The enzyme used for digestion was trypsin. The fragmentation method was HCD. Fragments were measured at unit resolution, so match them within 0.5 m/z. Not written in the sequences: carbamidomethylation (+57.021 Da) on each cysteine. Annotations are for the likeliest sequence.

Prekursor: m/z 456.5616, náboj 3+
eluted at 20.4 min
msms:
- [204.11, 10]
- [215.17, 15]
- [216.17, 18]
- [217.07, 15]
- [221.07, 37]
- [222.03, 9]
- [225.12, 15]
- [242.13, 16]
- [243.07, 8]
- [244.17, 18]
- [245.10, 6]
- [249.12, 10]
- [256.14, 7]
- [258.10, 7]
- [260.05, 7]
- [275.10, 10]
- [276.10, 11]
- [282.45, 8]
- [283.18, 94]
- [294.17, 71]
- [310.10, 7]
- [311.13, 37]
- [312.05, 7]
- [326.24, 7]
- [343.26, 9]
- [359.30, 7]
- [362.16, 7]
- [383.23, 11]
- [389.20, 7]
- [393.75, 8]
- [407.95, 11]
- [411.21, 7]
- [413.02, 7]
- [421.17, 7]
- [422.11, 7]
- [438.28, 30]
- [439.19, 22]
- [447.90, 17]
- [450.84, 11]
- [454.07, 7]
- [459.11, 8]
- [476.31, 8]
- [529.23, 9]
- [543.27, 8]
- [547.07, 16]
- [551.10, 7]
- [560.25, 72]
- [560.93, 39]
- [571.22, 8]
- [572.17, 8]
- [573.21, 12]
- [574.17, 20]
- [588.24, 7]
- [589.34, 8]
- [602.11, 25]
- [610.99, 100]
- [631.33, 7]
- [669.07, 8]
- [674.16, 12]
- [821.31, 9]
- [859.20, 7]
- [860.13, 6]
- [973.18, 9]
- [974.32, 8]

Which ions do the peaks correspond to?
221.07 → a(2)
249.12 → b(2)
258.10 → y(2)-17
260.05 → y(7)^3
275.10 → y(2)
362.16 → y(3)
389.20 → y(7)^2
411.21 → b(6)^2
450.84 → precursor-18^3
476.31 → y(4)
560.25 → y(9)^2
573.21 → b(4)-18
610.99 → y(10)^2
821.31 → b(6)

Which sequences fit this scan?
FTWRDDANSKK (0.99)

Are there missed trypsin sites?
The chain stayed uncut after R4 and K10, which makes 2.